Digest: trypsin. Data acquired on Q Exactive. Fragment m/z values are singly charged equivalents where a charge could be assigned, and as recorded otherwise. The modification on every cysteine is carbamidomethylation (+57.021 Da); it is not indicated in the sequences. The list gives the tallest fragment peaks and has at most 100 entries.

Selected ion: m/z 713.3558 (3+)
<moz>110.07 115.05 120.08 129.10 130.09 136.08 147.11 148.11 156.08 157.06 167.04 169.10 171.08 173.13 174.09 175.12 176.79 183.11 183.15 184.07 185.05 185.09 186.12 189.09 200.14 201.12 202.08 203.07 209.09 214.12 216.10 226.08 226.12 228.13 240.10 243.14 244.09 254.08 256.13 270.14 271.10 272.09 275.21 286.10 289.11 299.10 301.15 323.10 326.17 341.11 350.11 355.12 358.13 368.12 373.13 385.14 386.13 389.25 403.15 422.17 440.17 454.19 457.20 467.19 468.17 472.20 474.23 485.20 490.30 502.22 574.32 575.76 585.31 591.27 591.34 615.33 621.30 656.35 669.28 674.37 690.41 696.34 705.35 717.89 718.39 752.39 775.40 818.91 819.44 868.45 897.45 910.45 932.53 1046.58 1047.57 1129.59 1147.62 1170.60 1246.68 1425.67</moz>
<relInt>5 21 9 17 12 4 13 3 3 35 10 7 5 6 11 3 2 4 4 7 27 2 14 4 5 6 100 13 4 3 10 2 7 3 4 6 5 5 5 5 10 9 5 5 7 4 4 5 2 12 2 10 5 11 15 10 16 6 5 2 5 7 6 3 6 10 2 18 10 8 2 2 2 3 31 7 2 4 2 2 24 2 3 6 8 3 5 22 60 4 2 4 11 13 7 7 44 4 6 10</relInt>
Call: SNSNVSDSTVTNLEVTTNKK
Conf.: 0.99
Bonds covered: 18 of 19
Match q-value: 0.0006
Residues whose order the peaks leave open: S1-N2
Peak annotations: {"129.10": "y1-H2O", "130.09": "y1-NH3", "147.11": "y1", "148.11": "y1 13C", "171.08": "internal ST-H2O", "173.13": "internal TV-CO", "174.09": "a2", "183.11": "internal TV-H2O", "184.07": "b2-H2O", "185.05": "b2-NH3", "186.12": "internal NV-CO", "189.09": "internal ST", "200.14": "internal NL-CO", "201.12": "internal TV", "202.08": "b2", "203.07": "internal SD", "214.12": "internal NV", "216.10": "internal TN", "228.13": "internal NL", "243.14": "internal NK", "271.10": "b3-H2O", "272.09": "b3-NH3", "275.21": "y2", "289.11": "b3", "301.15": "internal SNV", "385.14": "b4-H2O", "386.13": "b4-NH3", "389.25": "y3", "403.15": "b4", "474.23": "a5", "485.20": "b5-NH3", "490.30": "y4", "502.22": "b5", "574.32": "y10++", "591.34": "y5", "615.33": "y11-NH3++", "674.37": "y12++", "690.41": "y6", "717.89": "y13++", "775.40": "y14++", "818.91": "y15++", "819.44": "y7", "868.45": "y16++", "932.53": "y8", "1046.58": "y9", "1147.62": "y10", "1246.68": "y11"}